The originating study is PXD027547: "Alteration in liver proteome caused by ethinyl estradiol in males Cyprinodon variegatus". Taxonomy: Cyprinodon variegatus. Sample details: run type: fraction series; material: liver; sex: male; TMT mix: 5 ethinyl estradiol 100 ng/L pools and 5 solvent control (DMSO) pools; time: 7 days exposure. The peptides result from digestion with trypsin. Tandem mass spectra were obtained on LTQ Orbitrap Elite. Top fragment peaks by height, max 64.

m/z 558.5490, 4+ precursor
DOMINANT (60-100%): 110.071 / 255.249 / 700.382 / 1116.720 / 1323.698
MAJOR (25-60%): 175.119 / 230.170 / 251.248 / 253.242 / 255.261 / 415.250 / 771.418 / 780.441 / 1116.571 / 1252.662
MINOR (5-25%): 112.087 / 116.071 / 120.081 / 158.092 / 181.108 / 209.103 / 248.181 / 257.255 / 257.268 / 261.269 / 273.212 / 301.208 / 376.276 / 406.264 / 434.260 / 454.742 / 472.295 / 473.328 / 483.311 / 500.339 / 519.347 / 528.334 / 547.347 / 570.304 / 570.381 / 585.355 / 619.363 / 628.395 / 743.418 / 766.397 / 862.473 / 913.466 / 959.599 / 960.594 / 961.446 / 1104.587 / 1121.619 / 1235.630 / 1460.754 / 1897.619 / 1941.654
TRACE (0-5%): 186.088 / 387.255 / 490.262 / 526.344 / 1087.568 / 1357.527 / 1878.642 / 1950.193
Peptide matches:
1) [TMT6plex]-ANIGDAHAMGQRPITFFR, 99%
Chemical formula: C96[13C]4H156N29[15N]O26S
Theoretical neutral mass: 2230.1632 Da
Matched intensity: 56%
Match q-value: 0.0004
Source protein: alanine transaminase (A0A3Q2CKY3)
Location: 569-586
Neutral mass: 2230.167 Da
Peak annotations:
| m/z | ion |
|---|---|
| 1323.70 | y11+ |
| 110.07 | immonium H |
| 700.38 | b5+ |
| 415.25 | b2+ |
| 780.44 | y6+ |
| 230.17 | intact tag |
| 771.42 | b6+ |
| 1252.66 | y10+ |
| 175.12 | y1+ |
| 120.08 | immonium F |
| 1460.75 | y12+ |
| 209.10 | internal-AH |
| 181.11 | internal-AH-CO |
| 301.21 | b1+ |
| 528.33 | b3+ |
| 570.30 | y4+ |
| 1104.59 | y9-NH3+ |
| 585.36 | b4+ |
| 500.34 | a3+ |
| 112.09 | immonium R-NH3 |
| 158.09 | y1-NH3+ |
| 454.74 | b7++ |
| 273.21 | a1+ |
| 766.40 | y13++ |
| 1121.62 | y9+ |
| 1235.63 | y10-NH3+ |
| 186.09 | internal-GQ |
| 387.26 | a2+ |
| 490.26 | b8++ |